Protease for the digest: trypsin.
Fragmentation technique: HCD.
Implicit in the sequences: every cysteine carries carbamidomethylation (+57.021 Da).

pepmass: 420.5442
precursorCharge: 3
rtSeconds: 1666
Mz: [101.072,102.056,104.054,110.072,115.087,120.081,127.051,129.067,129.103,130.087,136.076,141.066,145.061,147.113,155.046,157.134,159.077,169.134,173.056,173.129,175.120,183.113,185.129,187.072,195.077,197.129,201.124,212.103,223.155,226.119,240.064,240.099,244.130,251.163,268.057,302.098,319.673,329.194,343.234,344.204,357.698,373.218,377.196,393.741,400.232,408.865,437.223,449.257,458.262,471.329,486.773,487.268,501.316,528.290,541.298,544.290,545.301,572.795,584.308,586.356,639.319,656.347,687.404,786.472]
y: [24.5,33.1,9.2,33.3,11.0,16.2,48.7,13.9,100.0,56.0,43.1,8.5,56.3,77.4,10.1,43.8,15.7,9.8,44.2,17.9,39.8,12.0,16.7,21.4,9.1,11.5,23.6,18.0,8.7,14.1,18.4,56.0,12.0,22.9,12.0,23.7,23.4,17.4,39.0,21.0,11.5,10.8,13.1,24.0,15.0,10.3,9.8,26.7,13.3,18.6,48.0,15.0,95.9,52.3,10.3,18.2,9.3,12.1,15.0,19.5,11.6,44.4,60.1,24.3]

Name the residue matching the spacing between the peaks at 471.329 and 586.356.
Observed difference: 115.027. Matching residue: aspartate (D). Residue mass: 115.027.

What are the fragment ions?
147.113 y1 | 343.234 y3 | 471.329 y4 | 586.356 y5 | 687.404 y6 | 344.204 y6^2 | 786.472 y7 | 393.741 y7^2 | 458.262 y8^2 | 486.773 y9^2 | 544.290 y10^2 | 572.795 y11^2 | 173.056 b2 | 129.103 y1-H2O | 130.087 y1-NH3 | 449.257 y8-H2O^2 | 155.046 b2-H2O | 145.061 a2 | 302.098 int N(+0.98)GE | 102.056 imm E

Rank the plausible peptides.
1. DGN(+0.98)GEVTDKPVK (very strong, 99%)

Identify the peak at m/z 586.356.
m/z 586.356 corresponds to y5, i.e. the last 5 residues (DKPVK), charge 1+.

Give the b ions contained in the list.
b2.

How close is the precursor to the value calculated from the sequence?
The m/z should be 420.5420 in theory, so the error is +5.3 ppm.